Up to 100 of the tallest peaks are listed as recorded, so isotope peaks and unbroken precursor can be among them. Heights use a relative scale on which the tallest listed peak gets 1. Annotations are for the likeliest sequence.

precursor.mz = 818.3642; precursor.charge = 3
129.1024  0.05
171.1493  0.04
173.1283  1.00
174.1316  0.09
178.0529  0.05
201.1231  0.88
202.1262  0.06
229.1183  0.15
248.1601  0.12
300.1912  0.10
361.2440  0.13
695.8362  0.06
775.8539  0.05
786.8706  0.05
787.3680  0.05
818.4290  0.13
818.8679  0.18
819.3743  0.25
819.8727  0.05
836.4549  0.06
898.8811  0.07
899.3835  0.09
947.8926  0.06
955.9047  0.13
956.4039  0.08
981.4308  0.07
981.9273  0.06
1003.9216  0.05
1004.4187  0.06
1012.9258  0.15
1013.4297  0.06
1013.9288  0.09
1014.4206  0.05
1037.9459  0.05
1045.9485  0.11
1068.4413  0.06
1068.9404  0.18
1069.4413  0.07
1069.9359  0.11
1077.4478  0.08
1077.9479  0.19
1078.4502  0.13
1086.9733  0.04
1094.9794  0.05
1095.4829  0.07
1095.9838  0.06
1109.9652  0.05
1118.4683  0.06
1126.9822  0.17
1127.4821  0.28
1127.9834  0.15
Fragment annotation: [(248.1601, "y2"), (361.2440, "y3"), (836.4549, "y7"), (898.8811, "y15(2+)"), (955.9047, "y16(2+)"), (1012.9258, "y17(2+)"), (1077.4478, "y18(2+)"), (1126.9822, "y19(2+)"), (201.1231, "b2"), (300.1912, "b3"), (129.1024, "y1-H2O"), (1003.9216, "y17-H2O(2+)"), (1068.4413, "y18-H2O(2+)"), (1068.9404, "y18-NH3(2+)"), (1094.9794, "y19-CH4SO(2+)"), (1118.4683, "y19-NH3(2+)"), (173.1283, "a2"), (229.1183, "int VE"), (174.1316, "a2 13C"), (202.1262, "b2 13C"), (899.3835, "y15(2+) 13C"), (956.4039, "y16(2+) 13C"), (1004.4187, "y17-H2O(2+) 13C"), (1013.4297, "y17(2+) 13C"), (1013.9288, "y17(2+) 13C2"), (1069.4413, "y18-NH3(2+) 13C"), (1069.9359, "y18-NH3(2+) 13C2"), (1077.9479, "y18(2+) 13C"), (1078.4502, "y18(2+) 13C2"), (1095.4829, "y19-CH4SO(2+) 13C"), (1095.9838, "y19-CH4SO(2+) 13C2"), (1127.4821, "y19(2+) 13C"), (1127.9834, "y19(2+) 13C2")]
Best match: TVVENNC[Carbamidomethyl]SC[Carbamidomethyl]GTEHETM[Oxidation]QVLTK (90%)
Modifications: carbamidomethylation on C7, carbamidomethylation on C9 and oxidation on M16 | Chemical formula: C97H161N29O39S3 | Share of listed intensity explained: 79% | Backbone bonds with an ion: 8 of 20 | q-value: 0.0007 | Order not fixed by the main ion series: T1-V2, C7-E14, T15-V18, T20-K21

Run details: Sample conditions: material: biological traces on historical clothing; extract: SDS-PAGE single band, trypsin digest. Enzymatic digestion was performed using trypsin. MS/MS acquired on Orbitrap Astral.